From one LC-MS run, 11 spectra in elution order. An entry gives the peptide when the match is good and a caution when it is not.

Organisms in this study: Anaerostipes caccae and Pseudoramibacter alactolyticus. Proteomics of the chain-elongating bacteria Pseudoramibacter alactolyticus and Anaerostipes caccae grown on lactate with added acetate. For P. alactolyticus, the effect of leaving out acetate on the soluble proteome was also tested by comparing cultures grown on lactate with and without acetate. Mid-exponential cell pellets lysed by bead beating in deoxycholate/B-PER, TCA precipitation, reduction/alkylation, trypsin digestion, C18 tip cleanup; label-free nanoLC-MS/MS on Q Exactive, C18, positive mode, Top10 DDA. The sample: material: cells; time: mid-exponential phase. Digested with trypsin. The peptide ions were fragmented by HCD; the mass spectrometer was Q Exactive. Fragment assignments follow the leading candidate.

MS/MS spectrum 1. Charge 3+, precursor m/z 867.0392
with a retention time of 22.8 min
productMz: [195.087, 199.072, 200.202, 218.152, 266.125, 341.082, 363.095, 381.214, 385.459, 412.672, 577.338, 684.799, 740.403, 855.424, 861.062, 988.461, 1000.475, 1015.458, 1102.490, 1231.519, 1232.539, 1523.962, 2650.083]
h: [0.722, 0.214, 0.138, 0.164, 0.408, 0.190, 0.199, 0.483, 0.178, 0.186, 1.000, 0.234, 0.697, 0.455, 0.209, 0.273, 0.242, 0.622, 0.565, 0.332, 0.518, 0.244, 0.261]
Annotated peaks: 218.152 y2 +AK, 381.214 y3 +Y, 577.338 y5 +PV, 740.403 y6 +Y, 855.424 y7 +D, 1015.458 y8 +C[+57.0215], 1102.490 y9 +S, 1231.519 y10 +E, 195.087 b2 +GH, 266.125 b3 +A, 363.095 internal-SC[+57.0215]D
ID: GHAVKDYGC[+57.0215]YSEESC[+57.0215]DYPVYAK at M+1 0.90
Theoretical neutral mass: 2597.0839 Da; Matched intensity: 66%; Measured neutral mass: 2598.096 Da (M+1 peak)

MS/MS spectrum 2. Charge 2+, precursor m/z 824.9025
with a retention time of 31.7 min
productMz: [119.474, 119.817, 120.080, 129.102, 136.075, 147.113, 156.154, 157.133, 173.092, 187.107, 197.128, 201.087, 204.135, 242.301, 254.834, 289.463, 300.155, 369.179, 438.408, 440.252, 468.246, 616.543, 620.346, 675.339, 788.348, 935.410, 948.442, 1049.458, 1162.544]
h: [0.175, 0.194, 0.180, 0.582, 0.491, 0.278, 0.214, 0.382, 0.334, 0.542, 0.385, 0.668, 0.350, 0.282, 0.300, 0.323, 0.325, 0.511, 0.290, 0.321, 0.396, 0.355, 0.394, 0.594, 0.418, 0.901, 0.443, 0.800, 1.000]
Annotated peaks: 147.113 y1 +K, 935.410 y8, 1049.458 y9 +N, 1162.544 y10 +L, 201.087 b2 +AE, 300.155 b3 +V, 129.102 y1-H2O, 369.179 b4-H2O, 468.246 b5-H2O, 173.092 a2, 187.107 internal-VS
ID: AEVSVLNMEGNEVEK at M+1 0.99
Theoretical neutral mass: 1646.7822 Da; Matched intensity: 51%; Measured neutral mass: 1647.790 Da (M+1 peak)

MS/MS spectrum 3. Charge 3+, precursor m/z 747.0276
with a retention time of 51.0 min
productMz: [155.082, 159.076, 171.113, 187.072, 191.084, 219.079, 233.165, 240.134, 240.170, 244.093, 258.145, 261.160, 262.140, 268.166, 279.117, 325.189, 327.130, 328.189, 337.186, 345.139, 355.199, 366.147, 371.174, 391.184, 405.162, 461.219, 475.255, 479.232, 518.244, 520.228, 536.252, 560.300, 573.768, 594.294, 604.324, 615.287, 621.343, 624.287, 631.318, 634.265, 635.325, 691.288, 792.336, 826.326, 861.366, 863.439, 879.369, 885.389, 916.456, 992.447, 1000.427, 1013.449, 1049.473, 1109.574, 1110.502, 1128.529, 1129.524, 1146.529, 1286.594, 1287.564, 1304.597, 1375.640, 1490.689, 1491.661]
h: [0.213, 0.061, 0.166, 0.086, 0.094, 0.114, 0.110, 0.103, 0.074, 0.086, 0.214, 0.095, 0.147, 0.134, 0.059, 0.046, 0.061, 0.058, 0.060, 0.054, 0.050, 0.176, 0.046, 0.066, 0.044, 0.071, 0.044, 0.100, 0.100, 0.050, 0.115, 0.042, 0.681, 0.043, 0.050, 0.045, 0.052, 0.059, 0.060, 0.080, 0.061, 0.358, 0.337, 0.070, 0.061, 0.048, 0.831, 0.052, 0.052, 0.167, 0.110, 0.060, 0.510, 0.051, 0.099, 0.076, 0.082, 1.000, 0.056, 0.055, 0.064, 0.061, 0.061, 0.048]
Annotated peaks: 262.140 y2 +DK, 391.184 y3 +E, 520.228 y4 +E, 634.265 y5 +N, 691.288 y6 +G, 792.336 y7 +T, 879.369 y8 +S, 992.447 y9 +L, 1049.473 y10 +G, 1146.529 y11 +P, 573.768 y11++, 624.287 y12++ +T, 1304.597 y13 +G, 1375.640 y14 +A, 171.113 b2 +GI, 258.145 b3 +S, 536.252 b5 +MF, 863.439 b8 +LVD, 861.366 y8-H2O, 1128.529 y11-H2O, 615.287 y12-H2O++, 1286.594 y13-H2O, 1287.564 y13-NH3, 240.134 b3-H2O, 371.174 b4-H2O, 518.244 b5-H2O, 631.318 b6-H2O, 916.456 b9-H2O, 155.082 internal-PG, 159.076 internal-GT, 187.072 internal-DA, 191.084 internal-SM-CO, 219.079 internal-SM, 233.165 internal-FL-CO, 244.093 internal-NE, 261.160 internal-FL, 268.166 internal-PGL, 279.117 internal-MF, 328.189 internal-LVD, 345.139 internal-DAGT, 355.199 internal-PGLS, 366.147 internal-SMF, 475.255 internal-FLVD, 479.232 internal-ISMF, 1129.524 y11-H2O M+1
ID: GISMFLVDAGTPGLSTGNEEDK at M+1 0.99
Theoretical neutral mass: 2237.0522 Da; Matched intensity: 86%; Measured neutral mass: 2238.061 Da (M+1 peak)

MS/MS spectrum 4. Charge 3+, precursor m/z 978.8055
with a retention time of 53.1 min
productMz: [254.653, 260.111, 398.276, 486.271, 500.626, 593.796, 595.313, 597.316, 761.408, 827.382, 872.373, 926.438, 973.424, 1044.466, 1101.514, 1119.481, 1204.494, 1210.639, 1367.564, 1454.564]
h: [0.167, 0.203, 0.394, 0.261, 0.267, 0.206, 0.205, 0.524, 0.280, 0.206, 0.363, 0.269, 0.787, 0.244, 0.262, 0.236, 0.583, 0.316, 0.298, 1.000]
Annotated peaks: 597.316 y5, 872.373 y7 +C[+57.0215]D, 973.424 y8 +T, 1044.466 y9 +A, 1204.494 y10 +C[+57.0215], 1367.564 y11 +Y, 1454.564 y12 +S, 398.276 b4, 1210.639 b12
ID: KLGVPGEEELTGLGVSYC[+57.0215]ATC[+57.0215]DGAFFR at M+1 0.90
Theoretical neutral mass: 2932.3735 Da; Matched intensity: 64%; Measured neutral mass: 2933.395 Da (M+1 peak)

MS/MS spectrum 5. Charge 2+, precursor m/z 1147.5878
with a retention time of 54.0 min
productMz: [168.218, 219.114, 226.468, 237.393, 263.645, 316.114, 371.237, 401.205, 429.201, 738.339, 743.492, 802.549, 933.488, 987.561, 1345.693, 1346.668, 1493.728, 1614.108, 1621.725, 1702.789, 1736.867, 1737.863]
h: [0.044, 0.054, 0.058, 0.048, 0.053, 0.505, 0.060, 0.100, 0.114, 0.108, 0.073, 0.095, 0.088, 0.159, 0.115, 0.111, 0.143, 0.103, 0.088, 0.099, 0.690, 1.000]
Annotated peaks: 987.561 y10, 1346.668 y13 +N[+0.9840]ED, 1493.728 y14 +F, 1737.863 y16 +PF, 933.488 y17++ +K, 316.114 b3 +AED, 429.201 b4 +L, 401.205 a4
ID: AEDLKPFFN[+0.9840]EDGLGAIINSSR 0.50 / AEDLKPFFNEDGLGAIINSSR at M+1 0.35
A deamidated peptide is hard to tell from a heavier isotope of the unmodified one.
Measured neutral mass: 2293.161 Da

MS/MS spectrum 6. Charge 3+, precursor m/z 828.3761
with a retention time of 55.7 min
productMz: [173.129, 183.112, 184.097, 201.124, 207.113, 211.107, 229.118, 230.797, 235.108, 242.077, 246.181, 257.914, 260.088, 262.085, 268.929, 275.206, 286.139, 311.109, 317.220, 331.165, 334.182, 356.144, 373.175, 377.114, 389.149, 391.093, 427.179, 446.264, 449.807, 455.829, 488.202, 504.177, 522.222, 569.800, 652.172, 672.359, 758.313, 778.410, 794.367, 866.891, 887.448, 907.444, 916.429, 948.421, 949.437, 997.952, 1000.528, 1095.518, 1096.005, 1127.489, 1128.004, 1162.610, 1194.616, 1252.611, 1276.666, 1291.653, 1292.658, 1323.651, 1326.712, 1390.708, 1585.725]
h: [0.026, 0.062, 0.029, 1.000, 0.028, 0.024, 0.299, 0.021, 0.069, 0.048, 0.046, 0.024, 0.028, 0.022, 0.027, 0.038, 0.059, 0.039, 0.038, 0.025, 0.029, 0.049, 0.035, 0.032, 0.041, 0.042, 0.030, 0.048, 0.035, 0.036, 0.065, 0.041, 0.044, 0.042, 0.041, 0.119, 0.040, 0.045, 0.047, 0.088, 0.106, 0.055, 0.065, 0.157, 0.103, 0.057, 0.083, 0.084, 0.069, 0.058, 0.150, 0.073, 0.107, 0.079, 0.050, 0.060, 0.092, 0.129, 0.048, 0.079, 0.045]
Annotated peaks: 246.181 y2 +VK, 317.220 y3 +A, 446.264 y4 +E, 672.359 y6 +PE, 887.448 y8 +NT, 1000.528 y9 +I, 1194.616 y11 +GH, 1323.651 y12 +E, 1585.725 y14 +MM, 866.891 y15++ +M[+15.9949], 948.421 y16++ +Y, 997.952 y17++ +V, 1127.489 y20++ +GSD, 229.118 b2 +DL, 286.139 b3 +G, 373.175 b4 +S, 488.202 b5 +D, 211.107 b2-H2O, 201.124 a2, 242.077 internal-GSD-H2O, 260.088 internal-GSD, 356.144 internal-PEE
ID: DLGSDVYM[+15.9949]MMEGHINTPEEAVK at M+1 0.75 / DLGSDVYMM[+15.9949]MEGHINTPEEAVK at M+1 0.10 / DLGSDVYMMM[+15.9949]EGHINTPEEAVK at M+1 0.10
Localization is not certain.
Measured neutral mass: 2482.106 Da (M+1 peak)

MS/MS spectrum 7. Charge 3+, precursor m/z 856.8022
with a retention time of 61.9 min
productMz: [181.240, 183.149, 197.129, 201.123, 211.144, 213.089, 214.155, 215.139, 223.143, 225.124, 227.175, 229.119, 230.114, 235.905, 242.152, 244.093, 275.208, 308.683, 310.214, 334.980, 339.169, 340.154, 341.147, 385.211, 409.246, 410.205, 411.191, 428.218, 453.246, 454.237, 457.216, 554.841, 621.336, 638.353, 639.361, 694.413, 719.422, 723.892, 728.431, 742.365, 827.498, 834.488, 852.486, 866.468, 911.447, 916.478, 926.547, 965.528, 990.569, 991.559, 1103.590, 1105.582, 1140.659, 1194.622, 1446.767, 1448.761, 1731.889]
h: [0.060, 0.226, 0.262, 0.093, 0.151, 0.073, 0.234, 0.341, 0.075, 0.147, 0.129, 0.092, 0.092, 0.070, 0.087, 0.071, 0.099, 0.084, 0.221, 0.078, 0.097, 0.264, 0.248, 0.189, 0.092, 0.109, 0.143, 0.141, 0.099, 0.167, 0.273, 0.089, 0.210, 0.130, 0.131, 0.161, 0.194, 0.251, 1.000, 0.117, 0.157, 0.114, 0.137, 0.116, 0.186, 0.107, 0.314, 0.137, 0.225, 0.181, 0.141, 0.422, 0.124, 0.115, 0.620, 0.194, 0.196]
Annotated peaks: 275.208 y2 +KK, 728.431 y6, 827.498 y7 +V, 990.569 y8 +Y, 1105.582 y9 +D, 1446.767 y12 +PML, 723.892 y12++, 1731.889 y15 +GLD, 866.468 y15++, 965.528 y17++ +VV, 242.152 b2 +QL, 428.218 b4 +DA, 638.353 b6 +PI, 225.124 b2-NH3, 339.169 b3-H2O, 340.154 b3-NH3, 410.205 b4-H2O, 411.191 b4-NH3, 621.336 b6-NH3, 719.422 b7-H2O, 1103.590 b11-H2O, 214.155 a2, 183.149 internal-PI-CO, 197.129 internal-VP, 201.123 internal-LD-CO, 211.144 internal-PI, 213.089 internal-DP, 229.119 internal-LD, 244.093 internal-DQ, 310.214 internal-PIV, 341.147 internal-PDQ, 385.211 internal-VGLD, 457.216 internal-LDPM, 639.361 b6 M+1
ID: QLDAPIVVGLDPMLDYVPDQIKK at M+1 0.90
Theoretical neutral mass: 2566.3717 Da; Matched intensity: 70%; Measured neutral mass: 2567.385 Da (M+1 peak)

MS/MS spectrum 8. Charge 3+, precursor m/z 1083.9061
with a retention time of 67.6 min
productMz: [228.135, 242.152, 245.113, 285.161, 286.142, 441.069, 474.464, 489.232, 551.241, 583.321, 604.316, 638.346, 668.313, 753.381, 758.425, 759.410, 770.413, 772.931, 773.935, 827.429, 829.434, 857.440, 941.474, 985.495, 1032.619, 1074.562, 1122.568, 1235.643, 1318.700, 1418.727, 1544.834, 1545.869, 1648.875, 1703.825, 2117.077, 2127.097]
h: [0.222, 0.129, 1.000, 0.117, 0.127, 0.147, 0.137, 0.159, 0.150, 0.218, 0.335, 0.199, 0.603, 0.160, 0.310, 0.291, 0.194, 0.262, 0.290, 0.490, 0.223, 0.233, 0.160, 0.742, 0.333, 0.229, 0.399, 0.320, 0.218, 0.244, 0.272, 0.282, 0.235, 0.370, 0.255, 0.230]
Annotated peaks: 770.413 y8, 857.440 y9 +S, 985.495 y11 +GA, 1122.568 y12 +H, 1235.643 y13 +L, 1544.834 y16 +PLV, 772.931 y16++, 1703.825 b15, 753.381 y8-NH3
ID: LDFDRLAEISEEVSVPLVLHGASGVPGDAVR at M+2 0.60
Measured neutral mass: 3248.696 Da (M+2 peak)

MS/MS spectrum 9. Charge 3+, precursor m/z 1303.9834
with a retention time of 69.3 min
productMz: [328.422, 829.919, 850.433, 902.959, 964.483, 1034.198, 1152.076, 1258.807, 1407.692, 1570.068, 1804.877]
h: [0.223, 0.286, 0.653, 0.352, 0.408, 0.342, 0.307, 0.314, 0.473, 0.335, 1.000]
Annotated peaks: 850.433 y7, 964.483 y8 +N, 1407.692 y12, 1804.877 y16, 902.959 y16++
ID: VKDEDAYILAWTTTPWTLPSNVALC[+57.0215]VNPNETYVK at M+1 0.50 / VKDEDAYILAWTTTPWTLPSN[+0.9840]VALC[+57.0215]VNPNETYVK 0.10
A deamidated peptide is hard to tell from a heavier isotope of the unmodified one.
Measured neutral mass: 3908.928 Da (M+1 peak)

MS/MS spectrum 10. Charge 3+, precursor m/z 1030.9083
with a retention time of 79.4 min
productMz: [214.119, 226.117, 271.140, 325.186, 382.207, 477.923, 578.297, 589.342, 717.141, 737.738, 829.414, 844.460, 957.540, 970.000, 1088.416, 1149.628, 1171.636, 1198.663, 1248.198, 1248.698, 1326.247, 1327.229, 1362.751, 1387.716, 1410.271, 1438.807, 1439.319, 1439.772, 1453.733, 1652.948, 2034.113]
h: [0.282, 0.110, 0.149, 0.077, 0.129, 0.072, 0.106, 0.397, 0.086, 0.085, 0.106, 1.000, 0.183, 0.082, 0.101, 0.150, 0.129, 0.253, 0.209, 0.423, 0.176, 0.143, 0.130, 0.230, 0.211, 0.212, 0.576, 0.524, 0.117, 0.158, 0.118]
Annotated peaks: 589.342 y5, 844.460 y8 +PGT, 957.540 y9 +L, 1171.636 y11 +DV, 1387.716 y13 +TD, 1198.663 y22++, 1248.198 y23++ +V, 1326.247 y25++ +GV, 1410.271 y27++ +PA, 1438.807 y28++ +G, 214.119 b2 +NV, 271.140 b3 +G, 2034.113 b20, 578.297 b7-NH3, 226.117 internal-GPA, 325.186 internal-VGPA, 1248.698 y23++ M+1, 1439.319 y28++ M+1
ID: NVGPAGVVVAVIREDLITDDVLPGTPTMLK at M+1 0.90
Theoretical neutral mass: 3088.6842 Da; Matched intensity: 72%; Measured neutral mass: 3089.703 Da (M+1 peak)

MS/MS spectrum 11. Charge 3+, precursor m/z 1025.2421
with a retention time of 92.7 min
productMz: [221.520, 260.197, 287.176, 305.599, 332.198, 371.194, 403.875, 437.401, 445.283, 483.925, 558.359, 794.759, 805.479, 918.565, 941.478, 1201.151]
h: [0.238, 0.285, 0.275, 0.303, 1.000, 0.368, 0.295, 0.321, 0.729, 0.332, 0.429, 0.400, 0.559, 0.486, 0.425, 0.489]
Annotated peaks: 260.197 y2 +LK, 805.479 y7, 918.565 y8 +I, 1201.151 y22++, 332.198 b3 +ALF, 445.283 b4 +I, 558.359 b5 +I, 371.194 internal-LQE
ID: ALFIINPSSGKQNIEATLQEIMSTLILK at M+1 0.90
Theoretical neutral mass: 3071.6941 Da; Matched intensity: 63%; Measured neutral mass: 3072.704 Da (M+1 peak)